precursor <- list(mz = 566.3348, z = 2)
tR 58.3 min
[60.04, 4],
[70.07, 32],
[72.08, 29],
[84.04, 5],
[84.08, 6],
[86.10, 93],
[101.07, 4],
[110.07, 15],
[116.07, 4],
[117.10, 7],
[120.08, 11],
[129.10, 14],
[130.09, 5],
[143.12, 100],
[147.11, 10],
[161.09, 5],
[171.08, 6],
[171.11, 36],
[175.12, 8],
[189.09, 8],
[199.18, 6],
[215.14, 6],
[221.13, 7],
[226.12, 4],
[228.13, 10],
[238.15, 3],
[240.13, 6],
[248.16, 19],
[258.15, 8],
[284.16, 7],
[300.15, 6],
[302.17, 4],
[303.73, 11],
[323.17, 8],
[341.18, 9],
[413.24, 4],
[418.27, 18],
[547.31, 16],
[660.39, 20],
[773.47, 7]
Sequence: GLSTLIEGITK
Confidence: 0.99
Lower-ranked matches: none
Modified residues: none
Precursor error: +0.3 ppm
Intensity explained: 73%
Protein match: Cell shape-determining protein MreB (mreB, A0ABM9MQR5)
Taxon: Fructobacillus tropaeoli
Neutral mass: 1130.655 Da
Fragment annotation: {"imm. S": 60.04, "imm. E-H2O": 84.04, "imm. K-NH3": 84.08, "imm. L/I": 86.10, "y1-H2O": 129.10, "y1-NH3": 130.09, "a2": 143.12, "y1": 147.11, "int. ST-CO": 161.09, "int. ST-H2O": 171.08, "b2": 171.11, "int. ST": 189.09, "int. TL": 215.14, "b3-H2O": 240.13, "y2": 248.16, "b3": 258.15, "int. LST-H2O": 284.16, "int. IEG": 300.15, "int. LST": 302.17, "b4-H2O": 341.18, "int. LIEG": 413.24, "y4": 418.27, "y5": 547.31, "y6": 660.39, "y7": 773.47}

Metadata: The sample material stems from Fructobacillus tropaeoli. Recorded for this sample: strain: CRL 2034; material: cell-free extract; medium: MRSf; time: 24 h growth; extract: size-exclusion chromatography selenium peak fraction, trypsin digest. Proteolysis was carried out with trypsin. Instrument and fragmentation method: Q Exactive HF, HCD.